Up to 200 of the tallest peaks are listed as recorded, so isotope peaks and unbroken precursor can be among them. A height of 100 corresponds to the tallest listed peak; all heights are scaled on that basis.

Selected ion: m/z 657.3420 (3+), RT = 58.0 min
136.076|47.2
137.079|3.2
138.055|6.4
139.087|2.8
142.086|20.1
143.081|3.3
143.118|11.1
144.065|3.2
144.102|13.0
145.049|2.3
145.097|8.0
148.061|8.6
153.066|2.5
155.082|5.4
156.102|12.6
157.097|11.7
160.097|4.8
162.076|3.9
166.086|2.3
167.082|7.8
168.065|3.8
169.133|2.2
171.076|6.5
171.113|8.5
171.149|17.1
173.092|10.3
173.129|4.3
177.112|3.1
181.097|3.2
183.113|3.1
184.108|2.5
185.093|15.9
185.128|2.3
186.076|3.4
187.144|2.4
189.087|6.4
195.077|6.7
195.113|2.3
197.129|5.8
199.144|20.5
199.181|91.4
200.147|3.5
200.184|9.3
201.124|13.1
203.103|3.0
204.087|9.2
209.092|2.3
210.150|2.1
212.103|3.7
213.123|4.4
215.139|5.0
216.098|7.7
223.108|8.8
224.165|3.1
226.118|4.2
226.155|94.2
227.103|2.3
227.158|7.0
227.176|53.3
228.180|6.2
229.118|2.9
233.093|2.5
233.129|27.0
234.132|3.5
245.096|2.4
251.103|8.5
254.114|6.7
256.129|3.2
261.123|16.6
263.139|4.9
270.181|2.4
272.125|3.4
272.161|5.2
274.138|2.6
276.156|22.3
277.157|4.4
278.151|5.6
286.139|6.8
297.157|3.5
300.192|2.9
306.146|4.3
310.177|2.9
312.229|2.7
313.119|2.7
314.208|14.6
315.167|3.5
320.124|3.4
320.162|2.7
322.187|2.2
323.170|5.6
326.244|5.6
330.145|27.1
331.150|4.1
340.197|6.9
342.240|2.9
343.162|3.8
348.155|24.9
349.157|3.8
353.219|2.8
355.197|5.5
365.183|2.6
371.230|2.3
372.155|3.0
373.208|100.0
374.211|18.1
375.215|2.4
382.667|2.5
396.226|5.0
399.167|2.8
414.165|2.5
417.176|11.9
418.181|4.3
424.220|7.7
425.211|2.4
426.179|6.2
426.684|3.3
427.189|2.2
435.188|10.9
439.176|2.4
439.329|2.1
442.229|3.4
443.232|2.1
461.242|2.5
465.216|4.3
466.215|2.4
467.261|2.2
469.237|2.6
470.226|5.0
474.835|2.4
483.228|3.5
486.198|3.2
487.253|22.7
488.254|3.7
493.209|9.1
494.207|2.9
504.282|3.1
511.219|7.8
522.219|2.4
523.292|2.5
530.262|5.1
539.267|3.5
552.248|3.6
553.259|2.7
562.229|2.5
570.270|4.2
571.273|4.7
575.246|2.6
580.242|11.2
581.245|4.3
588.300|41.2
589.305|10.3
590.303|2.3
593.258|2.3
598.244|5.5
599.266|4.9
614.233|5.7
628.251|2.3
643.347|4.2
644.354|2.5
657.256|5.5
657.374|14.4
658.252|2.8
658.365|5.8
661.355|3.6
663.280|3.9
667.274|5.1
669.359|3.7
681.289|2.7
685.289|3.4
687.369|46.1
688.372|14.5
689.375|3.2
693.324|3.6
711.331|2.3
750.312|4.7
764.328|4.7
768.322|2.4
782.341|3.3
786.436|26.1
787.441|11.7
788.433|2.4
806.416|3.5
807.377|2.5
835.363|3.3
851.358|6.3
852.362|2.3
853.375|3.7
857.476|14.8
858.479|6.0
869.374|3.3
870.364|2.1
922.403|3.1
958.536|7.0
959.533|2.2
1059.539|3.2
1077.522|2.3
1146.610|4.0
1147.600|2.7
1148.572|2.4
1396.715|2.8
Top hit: LLSPYSYSTTAVVTNPKE, confident
Formula: C89H140N20O30 | Error: -0.1 ppm | Intensity explained: 69% | Cleavages seen: 12 of 17 | Protein's organism: Homo sapiens | Precursor neutral mass: 1969.004 Da | Residues whose order the peaks leave open: P4-S6, S8-T10
Fragment ions: 373.21 is y3 | 226.16 is internal-PK | 199.18 is a2 | 227.18 is b2 | 136.08 is imm. Y | 687.37 is y6 | 588.30 is y5 | 330.15 is internal-SPY-H2O | 233.13 is internal-PY-CO | 786.44 is y7 | 348.16 is internal-SPY | 487.25 is y4 | 276.16 is y2 | 199.14 is internal-VV | 374.21 is y3 iso1 | 171.15 is internal-VV-CO | 261.12 is internal-PY | 185.09 is internal-SP | 857.48 is y8 | 314.21 is b3 | 688.37 is y6 iso1 | 201.12 is internal-LS | 787.44 is y7 iso1 | 157.10 is internal-SP-CO | 143.12 is internal-AV-CO | 435.19 is internal-SPYS | 589.31 is y5 iso1 | 173.09 is internal-TA | 200.18 is a2 iso1 | 223.11 is internal-YS-CO | 148.06 is y1 | 251.10 is internal-YS | 171.11 is internal-AV | 145.10 is internal-TA-CO | 167.08 is internal-SP-H2O | 511.22 is internal-PYSY | 216.10 is internal-TN | 227.16 is internal-PK iso1 | 340.20 is internal-NPK | 286.14 is y5-NH3^2 | 171.08 is internal-ST-H2O | 189.09 is internal-ST | 228.18 is b2 iso1 | 858.48 is y8 iso1 | 355.20 is y3-H2O | 155.08 is internal-TA-H2O | 272.16 is internal-TAV | 470.23 is y4-NH3 | 571.27 is y5-NH3 | 277.16 is y2 iso1 | 173.13 is internal-LS-CO | 643.35 is b6-H2O | 331.15 is internal-SPY-H2O iso1 | 1146.61 is y11 | 349.16 is internal-SPY iso1 | 669.36 is y6-H2O | 488.25 is y4 iso1 | 212.10 is internal-NP | 661.36 is b6 | 806.42 is b7-H2O | 315.17 is internal-VTN | 234.13 is internal-PY-CO iso1 | 297.16 is internal-VTN-H2O | 200.15 is internal-VV iso1 | 256.13 is internal-TTA-H2O | 137.08 is imm. Y iso1 | 689.38 is y6 iso2 | 183.11 is internal-LS-H2O | 203.10 is internal-TT | 300.19 is internal-VVT | 469.24 is y4-H2O | 274.14 is internal-TTA | 644.35 is b6-H2O iso1 | 461.24 is internal-LSPY | 233.09 is internal-YS-H2O | 184.11 is internal-NP-CO | 414.17 is internal-YSY | 375.22 is y3 iso2 | 270.18 is internal-AVV | 371.23 is internal-TAVV | 590.30 is y5 iso2

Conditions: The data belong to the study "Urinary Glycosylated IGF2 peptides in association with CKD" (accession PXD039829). Taxonomy: Homo sapiens. Experimental condition: material: urine; method: CE-MS/MS, Orbitrap Velos, positive mode, HCD. No enzymatic digestion preceded the measurement of these peptides.